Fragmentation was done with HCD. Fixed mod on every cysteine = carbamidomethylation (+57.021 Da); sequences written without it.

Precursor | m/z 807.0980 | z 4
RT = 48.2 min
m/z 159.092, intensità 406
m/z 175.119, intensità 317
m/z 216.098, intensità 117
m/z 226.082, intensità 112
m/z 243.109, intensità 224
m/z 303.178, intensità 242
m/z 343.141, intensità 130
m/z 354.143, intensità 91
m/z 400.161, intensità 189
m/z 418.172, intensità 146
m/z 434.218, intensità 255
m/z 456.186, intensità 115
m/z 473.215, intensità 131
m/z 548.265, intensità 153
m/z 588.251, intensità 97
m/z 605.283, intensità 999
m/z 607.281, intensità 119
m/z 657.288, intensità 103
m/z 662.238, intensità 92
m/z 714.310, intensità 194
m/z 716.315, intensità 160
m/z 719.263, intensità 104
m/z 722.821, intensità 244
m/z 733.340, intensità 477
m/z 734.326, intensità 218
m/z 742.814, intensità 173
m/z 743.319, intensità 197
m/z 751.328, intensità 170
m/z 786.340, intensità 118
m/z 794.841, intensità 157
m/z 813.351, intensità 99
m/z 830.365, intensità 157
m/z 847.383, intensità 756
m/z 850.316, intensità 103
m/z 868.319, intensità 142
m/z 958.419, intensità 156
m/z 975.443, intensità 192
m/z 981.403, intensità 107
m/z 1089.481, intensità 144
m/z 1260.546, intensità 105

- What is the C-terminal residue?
  Arginine, written R.

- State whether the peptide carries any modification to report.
  No, none to report.

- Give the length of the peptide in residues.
  30 residues in total.

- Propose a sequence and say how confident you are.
  1) SSWGMMGMLASQQNQSGPSGNNQNQGNMQR: 0.99

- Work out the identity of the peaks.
  y5: 605.283
y7: 847.383
y6: 733.340
imm(W): 159.092
y1: 175.119
y3: 434.218
y13++: 722.821
y2: 303.178
int(QN): 243.109
y14-NH3++ M+1: 743.319
y13-NH3++: 714.310
y8: 975.443
b4-H2O: 400.161
y14-NH3++: 742.814
y14++: 751.328
y6-NH3: 716.315
y7-NH3: 830.365
y15++: 794.841
y8-NH3: 958.419
y4: 548.265
b4: 418.172
y9: 1089.481
b8: 868.319
b3-H2O: 343.141
y15-NH3++: 786.340
int(SQ): 216.098
b9: 981.403
y11: 1260.546
b7-H2O: 719.263
b8-H2O: 850.316
y5-NH3: 588.251
b6-H2O: 662.238

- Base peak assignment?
  The signal at m/z 605.283 is annotated y5: the last 5 residues (GNMQR), charge 1+.

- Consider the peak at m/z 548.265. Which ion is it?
  Ion y4 is the peak at m/z 548.265: the last 4 residues (NMQR), charge 1+.

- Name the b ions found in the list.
  b4, b8 and b9.